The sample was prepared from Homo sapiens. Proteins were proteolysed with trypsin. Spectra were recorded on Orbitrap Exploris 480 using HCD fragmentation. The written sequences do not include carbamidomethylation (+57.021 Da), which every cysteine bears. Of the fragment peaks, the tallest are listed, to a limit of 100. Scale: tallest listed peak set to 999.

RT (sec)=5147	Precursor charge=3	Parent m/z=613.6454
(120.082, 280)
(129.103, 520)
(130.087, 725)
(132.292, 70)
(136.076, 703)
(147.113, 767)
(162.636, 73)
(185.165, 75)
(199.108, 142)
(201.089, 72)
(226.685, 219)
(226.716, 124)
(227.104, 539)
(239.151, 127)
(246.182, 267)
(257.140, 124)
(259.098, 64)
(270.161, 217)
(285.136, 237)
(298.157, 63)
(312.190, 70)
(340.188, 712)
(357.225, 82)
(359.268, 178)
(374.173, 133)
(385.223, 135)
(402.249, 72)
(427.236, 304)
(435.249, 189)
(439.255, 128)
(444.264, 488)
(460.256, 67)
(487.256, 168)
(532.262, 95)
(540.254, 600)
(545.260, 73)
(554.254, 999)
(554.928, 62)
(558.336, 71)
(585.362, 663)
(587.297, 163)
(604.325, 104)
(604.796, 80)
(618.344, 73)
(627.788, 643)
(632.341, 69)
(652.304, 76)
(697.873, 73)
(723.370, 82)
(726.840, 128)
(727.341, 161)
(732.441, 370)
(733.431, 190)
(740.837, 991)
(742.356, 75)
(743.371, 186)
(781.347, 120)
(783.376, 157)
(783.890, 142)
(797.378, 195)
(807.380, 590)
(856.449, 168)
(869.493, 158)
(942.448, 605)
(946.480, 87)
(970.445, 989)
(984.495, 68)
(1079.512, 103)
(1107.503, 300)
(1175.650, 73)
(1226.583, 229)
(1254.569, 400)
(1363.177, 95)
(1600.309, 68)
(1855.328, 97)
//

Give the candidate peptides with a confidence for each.
VREW[Oxidation]YGYHFPELVK, highly likely, 90%

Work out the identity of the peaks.
147.113 y1+; 246.182 y2+; 359.268 y3+; 585.362 y5+; 732.441 y6+; 869.493 y7+; 435.249 y7++; 385.223 b3+; 587.297 b4+; 807.380 b6+; 970.445 b7+; 1107.503 b8+; 554.254 b8++; 1254.569 b9+; 627.788 b9++; 740.837 b11++; 797.378 b12++; 129.103 y1-H2O+; 130.087 y1-NH3+; 783.376 y12-H2O++; 239.151 b2-NH3+; 357.225 a3+; 942.448 a7+; 1079.512 a8+; 1226.583 a9+; 199.108 int(PE-CO); 227.104 int(PE); 257.140 int(HF-CO); 285.136 int(HF); 340.188 int(PEL); 374.173 int(FPE); 439.255 int(PELV); 487.256 int(FPEL); 120.082 immonium F; 136.076 immonium Y

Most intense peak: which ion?
It is b8++ at m/z 554.254: the first 8 residues (VREWYGYH), charge 2+.

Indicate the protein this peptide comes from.
Nucleolar protein 56 (NOP56, O00567), residues 189 to 202.

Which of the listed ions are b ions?
b3, b4, b6, b7, b8, b9, b11 and b12.

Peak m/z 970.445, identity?
m/z 970.445 is b7+: the first 7 residues (VREWYGY), charge 1+.